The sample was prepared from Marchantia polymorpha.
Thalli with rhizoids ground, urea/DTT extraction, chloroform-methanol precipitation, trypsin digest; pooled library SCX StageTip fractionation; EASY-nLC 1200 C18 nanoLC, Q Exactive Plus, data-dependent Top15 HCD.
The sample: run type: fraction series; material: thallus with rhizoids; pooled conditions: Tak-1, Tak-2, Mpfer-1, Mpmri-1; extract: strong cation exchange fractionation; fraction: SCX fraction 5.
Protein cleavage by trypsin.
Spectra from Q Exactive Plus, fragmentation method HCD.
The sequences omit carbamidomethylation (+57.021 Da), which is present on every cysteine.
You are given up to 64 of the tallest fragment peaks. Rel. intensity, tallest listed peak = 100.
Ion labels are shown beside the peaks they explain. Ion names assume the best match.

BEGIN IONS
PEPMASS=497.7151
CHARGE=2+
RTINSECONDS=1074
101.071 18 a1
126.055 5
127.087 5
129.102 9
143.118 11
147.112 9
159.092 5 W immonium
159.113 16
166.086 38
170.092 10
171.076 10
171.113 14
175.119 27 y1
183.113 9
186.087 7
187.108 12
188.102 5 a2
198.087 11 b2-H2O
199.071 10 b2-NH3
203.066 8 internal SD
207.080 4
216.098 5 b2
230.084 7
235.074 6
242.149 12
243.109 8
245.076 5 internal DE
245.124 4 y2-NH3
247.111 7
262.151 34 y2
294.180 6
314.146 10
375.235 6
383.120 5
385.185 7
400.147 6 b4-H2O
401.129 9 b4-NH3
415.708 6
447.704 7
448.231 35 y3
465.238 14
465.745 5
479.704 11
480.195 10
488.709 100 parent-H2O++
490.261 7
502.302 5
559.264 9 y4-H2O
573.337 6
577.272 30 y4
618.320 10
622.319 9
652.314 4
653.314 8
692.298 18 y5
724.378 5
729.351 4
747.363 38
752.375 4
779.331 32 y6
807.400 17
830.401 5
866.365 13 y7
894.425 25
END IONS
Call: QSSDEWSR
Probability correct: 99%
Mods: none; Formula: C40H59N13O17; Share of listed intensity explained: 47%; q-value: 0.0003; Measured neutral mass: 993.416 Da
Probable second peptide in the scan: VM(+15.99)EQDSLR (2+), giving 247.111 [b2], 375.235 [y3], 490.261 [y4], 618.320 [y5], 747.363 [y6]